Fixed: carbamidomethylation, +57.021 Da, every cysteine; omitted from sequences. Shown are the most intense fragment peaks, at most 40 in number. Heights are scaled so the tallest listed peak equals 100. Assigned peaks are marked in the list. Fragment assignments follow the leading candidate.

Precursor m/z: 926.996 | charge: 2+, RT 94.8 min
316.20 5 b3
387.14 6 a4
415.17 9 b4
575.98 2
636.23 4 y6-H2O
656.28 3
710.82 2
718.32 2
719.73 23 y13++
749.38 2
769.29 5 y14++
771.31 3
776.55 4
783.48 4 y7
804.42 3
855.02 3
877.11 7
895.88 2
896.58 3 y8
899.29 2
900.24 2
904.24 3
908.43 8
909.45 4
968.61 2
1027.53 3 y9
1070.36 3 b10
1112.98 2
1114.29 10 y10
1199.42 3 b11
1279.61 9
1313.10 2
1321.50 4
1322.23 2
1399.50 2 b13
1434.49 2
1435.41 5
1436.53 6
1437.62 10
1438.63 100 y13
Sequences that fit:
#1 LMAVPNLSMLETVDSVK(+6) 99%
Modifications: a heavy SILAC label on K17
Monoisotopic mass: 1851.9781 Da
Explained intensity: 65%
Cleavages seen: 8 of 16
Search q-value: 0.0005
Protein: Pyridoxal phosphate homeostasis protein (Plpbp, Q9Z2Y8)
Location: 105-121
Organism: Mus musculus
Residues whose order the peaks leave open: L1-A3, P5-L7, T12-V13, D14-K17

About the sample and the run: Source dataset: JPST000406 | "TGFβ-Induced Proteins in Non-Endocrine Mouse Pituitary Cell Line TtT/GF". The material is from Mus musculus. Recorded for this sample: strain: TtT/GF; material: cultured cells; silac mix: vehicle (light) and TGFβ (heavy); fraction: fraction 4. Peptides were generated by digestion with trypsin. MS/MS acquired on LTQ Orbitrap. Fragments were measured at unit resolution, so match them within 0.5 m/z.